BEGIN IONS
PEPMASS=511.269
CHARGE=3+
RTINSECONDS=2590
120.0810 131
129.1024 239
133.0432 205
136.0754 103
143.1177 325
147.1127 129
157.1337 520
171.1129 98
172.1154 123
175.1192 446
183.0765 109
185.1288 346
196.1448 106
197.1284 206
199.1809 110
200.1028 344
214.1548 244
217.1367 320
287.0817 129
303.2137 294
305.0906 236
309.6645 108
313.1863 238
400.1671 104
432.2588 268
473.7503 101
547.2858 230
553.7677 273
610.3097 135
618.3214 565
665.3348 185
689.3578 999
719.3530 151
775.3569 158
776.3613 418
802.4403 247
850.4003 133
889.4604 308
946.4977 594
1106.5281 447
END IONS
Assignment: LAQIC(+57.02)GSIAADEKR
Chance of being right: 99%
Calculated mass: 1530.7824 Da
Explained intensity: 66%
Backbone bonds with an ion: 11 of 13
Stretches of unproven order: L1-A2, G6-S7
Matched peaks: {"175.1192": "y1", "303.2137": "y2", "432.2588": "y3", "547.2858": "y4", "618.3214": "y5", "309.6645": "y5^2", "689.3578": "y6", "802.4403": "y7", "946.4977": "y9", "473.7503": "y9^2", "1106.5281": "y10", "553.7677": "y10^2", "610.3097": "y11^2", "185.1288": "b2", "313.1863": "b3", "665.3348": "y12-H2O^2", "157.1337": "a2", "200.1028": "internal AQ", "287.0817": "internal C(+57.02)GS-H2O", "305.0906": "internal C(+57.02)GS", "133.0432": "C(cam) immonium"}

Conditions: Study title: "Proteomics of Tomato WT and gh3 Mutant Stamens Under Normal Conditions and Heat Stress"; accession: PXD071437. Sample from Solanum lycopersicum. Conditions of this sample: strain: Micro-Tom; material: stamens from 10 mm floral buds. Protein cleavage by trypsin. The measurements were made on Q Exactive.